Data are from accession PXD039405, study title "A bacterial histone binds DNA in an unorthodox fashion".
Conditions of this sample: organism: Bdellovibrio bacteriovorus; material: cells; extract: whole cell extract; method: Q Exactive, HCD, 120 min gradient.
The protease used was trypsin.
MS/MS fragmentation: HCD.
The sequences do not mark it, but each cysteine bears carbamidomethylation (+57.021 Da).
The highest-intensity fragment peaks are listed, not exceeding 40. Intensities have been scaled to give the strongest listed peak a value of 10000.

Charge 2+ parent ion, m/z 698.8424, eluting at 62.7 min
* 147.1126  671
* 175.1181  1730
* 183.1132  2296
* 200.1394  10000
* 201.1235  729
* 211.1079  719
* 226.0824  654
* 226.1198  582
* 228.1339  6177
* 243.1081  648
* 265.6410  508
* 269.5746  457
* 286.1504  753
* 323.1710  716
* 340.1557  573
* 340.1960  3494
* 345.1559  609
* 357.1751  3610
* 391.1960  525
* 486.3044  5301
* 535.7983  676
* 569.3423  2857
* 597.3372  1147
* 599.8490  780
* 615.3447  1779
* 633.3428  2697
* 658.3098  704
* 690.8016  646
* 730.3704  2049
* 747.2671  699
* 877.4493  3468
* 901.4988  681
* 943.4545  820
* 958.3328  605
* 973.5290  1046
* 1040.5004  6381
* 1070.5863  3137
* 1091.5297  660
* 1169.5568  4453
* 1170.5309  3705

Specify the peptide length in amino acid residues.
Its length is 11 residues.

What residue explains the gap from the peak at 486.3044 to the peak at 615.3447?
That is a gap of 129.0403, so it matches glutamate (E) (residue mass 129.0426).

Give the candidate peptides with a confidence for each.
{"NLEYFDEPNKK": "99%"}

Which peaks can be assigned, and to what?
y(1) 147.1126
a(2) 200.1394
b(2)-NH3 211.1079
b(2) 228.1339
b(3)-NH3 340.1557
int PNK 340.1960
b(3) 357.1751
y(4) 486.3044
y(5)-H2O 597.3372
y(5) 615.3447
y(6) 730.3704
y(7) 877.4493
y(8) 1040.5004
y(9) 1169.5568

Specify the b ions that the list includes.
b2 and b3.